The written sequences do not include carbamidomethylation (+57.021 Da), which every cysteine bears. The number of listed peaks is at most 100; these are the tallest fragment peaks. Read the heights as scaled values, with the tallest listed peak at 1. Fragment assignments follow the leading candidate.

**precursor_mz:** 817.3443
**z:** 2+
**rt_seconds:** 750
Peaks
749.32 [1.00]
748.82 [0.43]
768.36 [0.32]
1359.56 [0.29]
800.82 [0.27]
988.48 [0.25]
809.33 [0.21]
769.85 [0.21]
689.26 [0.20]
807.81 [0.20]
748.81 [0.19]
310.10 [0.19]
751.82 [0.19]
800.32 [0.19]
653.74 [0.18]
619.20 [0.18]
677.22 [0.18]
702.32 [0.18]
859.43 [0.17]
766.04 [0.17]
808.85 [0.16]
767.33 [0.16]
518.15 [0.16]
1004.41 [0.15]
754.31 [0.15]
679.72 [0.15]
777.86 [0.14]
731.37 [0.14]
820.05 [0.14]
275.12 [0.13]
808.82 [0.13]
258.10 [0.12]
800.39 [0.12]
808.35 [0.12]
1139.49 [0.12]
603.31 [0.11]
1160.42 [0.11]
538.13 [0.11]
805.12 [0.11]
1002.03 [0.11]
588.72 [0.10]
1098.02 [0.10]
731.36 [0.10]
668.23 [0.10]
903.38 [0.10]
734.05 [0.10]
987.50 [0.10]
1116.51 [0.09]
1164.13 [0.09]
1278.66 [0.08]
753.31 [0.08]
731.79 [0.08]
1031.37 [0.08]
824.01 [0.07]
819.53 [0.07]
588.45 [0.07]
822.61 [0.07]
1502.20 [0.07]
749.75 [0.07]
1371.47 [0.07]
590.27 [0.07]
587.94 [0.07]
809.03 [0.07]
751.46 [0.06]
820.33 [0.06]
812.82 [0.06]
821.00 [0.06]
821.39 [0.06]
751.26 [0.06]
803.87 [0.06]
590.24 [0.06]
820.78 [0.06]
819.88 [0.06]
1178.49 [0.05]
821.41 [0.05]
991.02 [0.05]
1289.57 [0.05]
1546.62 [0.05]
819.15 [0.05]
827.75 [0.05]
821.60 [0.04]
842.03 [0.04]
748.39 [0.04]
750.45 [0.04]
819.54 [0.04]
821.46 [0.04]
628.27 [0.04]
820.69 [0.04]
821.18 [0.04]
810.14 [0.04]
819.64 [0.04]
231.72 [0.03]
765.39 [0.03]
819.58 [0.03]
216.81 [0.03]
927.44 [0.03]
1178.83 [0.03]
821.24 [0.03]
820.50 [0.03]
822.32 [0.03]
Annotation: 603.31 -> y5+; 731.37 -> y6+; 859.43 -> y7+; 987.50 -> y8+; 1116.51 -> y9+; 1359.56 -> y10+; 748.81 -> y11++; 275.12 -> b2+; 518.15 -> b3+; 1031.37 -> b7+; 1160.42 -> b8+; 768.36 -> prec-H3PO4++; 808.35 -> prec-H2O++; 808.82 -> prec-NH3++; 808.85 -> prec-H2O++ isotope; 809.33 -> prec-NH3++ isotope
Top candidate: HHY[Phospho]EQQQEDLAR 99%
Molecular formula: C65H97N22O26P
Precursor mass error: +3.6 ppm
Explained intensity: 22%
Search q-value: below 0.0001
Stretches of unproven order: D9-R12

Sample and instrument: The sample comes from Homo sapiens. Sample conditions: strain: HEK293T; material: cell lysate; extract: TiO2 phosphopeptide enrichment. Protein digestion was performed with trypsin.